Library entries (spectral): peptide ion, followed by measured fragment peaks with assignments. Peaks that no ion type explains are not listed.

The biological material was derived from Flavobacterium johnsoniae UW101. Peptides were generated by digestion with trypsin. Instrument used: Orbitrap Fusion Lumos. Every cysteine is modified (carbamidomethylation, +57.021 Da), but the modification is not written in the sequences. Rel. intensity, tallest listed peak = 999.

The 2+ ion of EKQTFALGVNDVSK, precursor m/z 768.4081
129.102 904 y1-H2O
130.086 94 y1-NH3
147.112 143 y1
187.108 69 VS internal
216.134 78 y2-H2O
230.078 67 ND internal
234.145 386 y2
240.134 862 b2-H2O
258.144 205 b2
320.160 80 TFA internal
329.144 79 VND internal
333.213 185 y3
368.193 238 b3-H2O
377.180 60 QTF internal
386.204 437 b3
448.242 61 y4
469.239 103 b4-H2O
562.284 287 y5
630.833 73 y12-H2O 2+
631.336 80 y12-H2O 2+ iso1
634.323 73 b5
661.349 125 y6
687.343 116 b6-H2O
703.885 105 y13 2+
718.373 999 y7
759.400 78 precursor-H2O 2+
759.901 140 precursor-NH3 2+
800.432 64 b7-H2O
831.457 607 y8
902.494 789 y9
1049.561 717 y10
1150.609 769 y11
1260.665 76 y12-H2O
1261.642 274 y12-NH3
1278.667 308 y12
Reliability: secure

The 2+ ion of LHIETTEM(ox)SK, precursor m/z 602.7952
110.071 111 immonium H
129.102 96 y1-H2O
130.085 15 y1-NH3
147.112 40 y1
223.154 261 a2
234.144 62 y2
251.149 999 b2
317.181 43 y3-CH4SO
364.233 241 b3
378.133 13 TEM(ox) internal
380.193 13 HIE internal
381.179 84 y3
446.223 17 y4-CH4SO
492.210 15 y4-H2O
493.275 38 b4
510.220 34 y4
514.255 161 y9-CH4SO 2+
537.250 28 y9-H2O 2+
546.253 325 y9 2+
611.268 37 y5
648.316 69 y6-CH4SO
677.357 15 b6-H2O
694.299 13 y6-H2O
712.316 128 y6
777.359 227 y7-CH4SO
823.344 56 y7-H2O
841.356 293 y7
890.442 477 y8-CH4SO
936.430 40 y8-H2O
954.439 511 y8
971.450 15 b8
1027.505 12 y9-CH4SO
Reliability: secure

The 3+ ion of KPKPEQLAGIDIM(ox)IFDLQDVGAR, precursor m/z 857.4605
171.112 32 GI internal
175.118 106 y1
199.107 39 PE-CO internal
201.123 63 ID-CO internal
226.155 161 b2
227.102 53 PE internal
229.118 59 ID internal
233.132 90 IM(ox)-CO internal
242.150 63 QL internal
261.126 92 IM(ox) internal
286.139 53 GID internal
303.177 111 y3
336.239 35 b3-H2O
354.250 51 b3
355.161 97 PEQ internal
357.177 81 DLQ internal
376.154 88 DIM(ox) internal
402.246 397 y4
468.245 48 PEQL internal
475.277 41 b9 2+
517.273 153 y5
531.818 38 b10 2+
539.282 33 PEQLA internal
589.333 238 b11 2+
628.306 38 y6-NH3
645.331 212 y6
645.875 58 b12 2+
708.404 57 b6
719.393 102 b13 2+
758.415 506 y7
821.486 90 b7
873.442 556 y8
892.525 127 b8
949.547 142 b9
1002.504 33 y9-H2O
1020.511 999 y9
1062.629 143 b10
1133.595 552 y10
1159.645 51 b11-H2O
1177.656 375 b11
1216.631 241 y11-CH4SO
1280.630 111 y11
1290.740 132 b12
1329.717 67 y12-CH4SO
1373.778 62 b13-CH4SO
1437.778 39 b13
1444.743 69 y13-CH4SO
Reliability: secure